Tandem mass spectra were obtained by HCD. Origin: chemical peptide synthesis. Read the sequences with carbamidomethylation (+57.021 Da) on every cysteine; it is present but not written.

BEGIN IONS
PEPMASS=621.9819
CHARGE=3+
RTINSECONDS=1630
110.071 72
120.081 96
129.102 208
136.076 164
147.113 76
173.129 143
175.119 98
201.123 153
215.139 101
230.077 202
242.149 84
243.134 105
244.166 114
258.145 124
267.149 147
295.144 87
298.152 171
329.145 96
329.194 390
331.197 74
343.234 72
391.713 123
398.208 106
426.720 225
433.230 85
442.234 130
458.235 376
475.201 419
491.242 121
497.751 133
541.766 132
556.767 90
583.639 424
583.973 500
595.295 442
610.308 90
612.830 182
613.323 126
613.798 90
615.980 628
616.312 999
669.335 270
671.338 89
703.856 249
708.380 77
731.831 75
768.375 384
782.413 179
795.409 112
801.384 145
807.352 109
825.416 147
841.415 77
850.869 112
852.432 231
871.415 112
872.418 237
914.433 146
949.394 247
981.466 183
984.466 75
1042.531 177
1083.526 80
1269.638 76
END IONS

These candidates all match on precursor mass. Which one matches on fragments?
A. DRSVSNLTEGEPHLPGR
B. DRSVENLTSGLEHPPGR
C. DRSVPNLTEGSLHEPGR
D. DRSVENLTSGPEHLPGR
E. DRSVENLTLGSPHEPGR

C: DRSVPNLTEGSLHEPGR.

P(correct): 99%
Peak assignments:
175.119,y1
329.194,y3
595.295,y5
298.152,y5(2+)
708.380,y6
795.409,y7
398.208,y7(2+)
852.432,y8
426.720,y8(2+)
981.466,y9
491.242,y9(2+)
541.766,y10(2+)
583.639,y16(3+)
458.235,b4
669.335,b6
782.413,b7
391.713,b7(2+)
442.234,b8(2+)
1269.638,b12
703.856,b13(2+)
768.375,b14(2+)
433.230,b8-18(2+)
497.751,b9-18(2+)
615.980,parent-18(3+)
616.312,parent-17(3+)
173.129,int. SL-28
201.123,int. SL
215.139,int. LT
258.145,int. GSL
110.071,immonium H
583.973,y16(3+)+i